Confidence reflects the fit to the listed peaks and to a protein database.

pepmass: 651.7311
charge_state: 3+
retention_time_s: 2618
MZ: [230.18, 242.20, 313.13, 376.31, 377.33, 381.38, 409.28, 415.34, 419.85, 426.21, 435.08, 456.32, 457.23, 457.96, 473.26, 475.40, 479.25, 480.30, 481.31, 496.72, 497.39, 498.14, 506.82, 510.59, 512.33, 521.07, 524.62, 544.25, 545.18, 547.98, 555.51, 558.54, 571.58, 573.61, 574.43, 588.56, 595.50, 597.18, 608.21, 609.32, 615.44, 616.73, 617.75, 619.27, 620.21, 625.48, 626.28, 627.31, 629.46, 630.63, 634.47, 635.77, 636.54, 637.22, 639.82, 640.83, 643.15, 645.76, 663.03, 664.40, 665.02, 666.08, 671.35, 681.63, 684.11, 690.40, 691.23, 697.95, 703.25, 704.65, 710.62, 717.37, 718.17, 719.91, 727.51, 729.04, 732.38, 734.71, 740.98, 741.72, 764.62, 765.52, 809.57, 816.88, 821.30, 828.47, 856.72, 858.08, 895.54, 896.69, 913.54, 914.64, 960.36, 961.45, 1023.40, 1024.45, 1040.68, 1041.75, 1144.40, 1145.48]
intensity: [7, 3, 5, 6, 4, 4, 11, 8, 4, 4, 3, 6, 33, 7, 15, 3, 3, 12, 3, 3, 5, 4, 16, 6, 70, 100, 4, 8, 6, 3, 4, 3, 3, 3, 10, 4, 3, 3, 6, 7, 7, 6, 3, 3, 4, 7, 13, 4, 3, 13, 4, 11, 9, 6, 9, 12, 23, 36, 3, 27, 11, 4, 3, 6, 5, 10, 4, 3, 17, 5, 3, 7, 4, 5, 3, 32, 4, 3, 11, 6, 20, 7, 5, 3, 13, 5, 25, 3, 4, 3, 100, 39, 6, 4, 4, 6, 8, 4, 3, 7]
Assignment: QLALAEGK(tmt)PIETPK(tmt) - firm, 99%
Chemical formula: C83[13C]8H155N19[15N]2O25; Mass error: +0.1 ppm; Explained intensity: 55%
Explained peaks: y1 at 376.31, y2 at 473.26, y3 at 574.43, y4 at 703.25, y6 at 913.54, y6++ at 457.23, y7++ at 635.77, y8++ at 664.40, y9++ at 729.04, y10++ at 764.62, y11++ at 821.30, y12++ at 856.72, b3 at 313.13, b4 at 426.21, b6 at 626.28, b8 at 1040.68, b8++ at 521.07, b11++ at 690.40, b12++ at 740.98, y6-H2O at 895.54, b5-H2O at 479.25, b5-NH3 or y9-H2O+++ at 480.30, precursor-H2O+++ at 645.76, b6 13C at 627.31, y6-H2O 13C at 896.69, y6 13C at 914.64, b8 13C at 1041.75

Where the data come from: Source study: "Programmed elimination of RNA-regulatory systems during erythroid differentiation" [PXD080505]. The study covers Homo sapiens and Mus musculus. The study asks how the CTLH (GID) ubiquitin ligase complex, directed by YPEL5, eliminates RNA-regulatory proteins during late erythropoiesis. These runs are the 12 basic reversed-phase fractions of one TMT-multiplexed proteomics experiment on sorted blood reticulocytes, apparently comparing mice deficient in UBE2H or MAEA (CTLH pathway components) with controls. Sample details: material: sorted blood reticulocytes; method: TMT multiplexed, SPS-MS3 with FAIMS; fraction: BPRP fraction 03. Protease used: trypsin. Fragmentation method: CID. Fragment tolerance: 0.5 m/z.